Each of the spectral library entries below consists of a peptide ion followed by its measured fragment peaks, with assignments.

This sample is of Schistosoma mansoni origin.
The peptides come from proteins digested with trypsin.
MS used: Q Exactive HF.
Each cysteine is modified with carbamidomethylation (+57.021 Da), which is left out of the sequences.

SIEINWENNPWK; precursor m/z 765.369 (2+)
112.595 11
120.081 16
129.102 8 y1-H2O
130.065 6
136.075 34
143.118 10
159.091 11 immonium W
160.346 7
162.128 8
169.134 7
170.560 7
173.128 100 a2
175.118 12
182.234 7
183.491 7
201.123 53 b2
215.138 9 int(IE-CO)
238.221 8
242.116 8
243.133 10 int(IE)
243.644 9
249.160 16
277.154 9
303.362 10
330.166 37 b3
392.545 9
393.479 10
430.246 22 y3
549.337 10
574.276 12
658.325 11 y5
787.378 14 y6
802.428 12
958.010 12
973.451 15 y7
1087.495 20 y8
1156.062 15
1200.565 20 y9
1329.631 16 y10
1569.708 20
1570.062 58
1570.282 19
1571.356 14
Confidence: 0.99